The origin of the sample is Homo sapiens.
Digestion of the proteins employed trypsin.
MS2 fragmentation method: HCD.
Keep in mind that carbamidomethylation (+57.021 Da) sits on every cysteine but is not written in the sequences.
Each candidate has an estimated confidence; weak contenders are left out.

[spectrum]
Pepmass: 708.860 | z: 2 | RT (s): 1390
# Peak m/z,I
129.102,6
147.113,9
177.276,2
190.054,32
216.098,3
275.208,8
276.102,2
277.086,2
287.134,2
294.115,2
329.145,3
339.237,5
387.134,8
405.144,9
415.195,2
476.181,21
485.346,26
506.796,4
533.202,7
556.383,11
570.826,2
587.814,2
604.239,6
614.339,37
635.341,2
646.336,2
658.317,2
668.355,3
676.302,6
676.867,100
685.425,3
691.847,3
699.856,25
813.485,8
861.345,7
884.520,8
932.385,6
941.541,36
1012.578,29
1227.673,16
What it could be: {"(+42.01)-M(+15.99)SQAGAQEAPIKK": "99%"}
Modifications: acetylation on the N-terminus and oxidation on M1
Calculated monoisotopic mass: 1415.7079 Da
Intensity explained: 94%
Protein: Musculoskeletal embryonic nuclear protein 1 (MUSTN1, Q8IVN3)
Precursor neutral mass: 1415.705 Da
Order not shown by the fragments: P10-I11
What each peak is: 129.10 -> y1-H2O | 147.11 -> y1 | 190.05 -> b1 | 216.10 -> internal SQ | 275.21 -> y2 | 277.09 -> b2 | 287.13 -> internal SQA | 329.15 -> internal AQE | 339.24 -> internal PIK | 387.13 -> b3-H2O | 405.14 -> b3 | 476.18 -> b4 | 485.35 -> y4 | 506.80 -> y10++ | 533.20 -> b5 | 556.38 -> y5 | 570.83 -> y11++ | 604.24 -> b6 | 614.34 -> y12++ | 676.87 -> prec-CH4SO++ | 685.43 -> y6 | 699.86 -> prec-H2O++ | 813.49 -> y7 | 861.35 -> b8 | 884.52 -> y8 | 932.39 -> b9 | 941.54 -> y9 | 1012.58 -> y10 | 1227.67 -> y12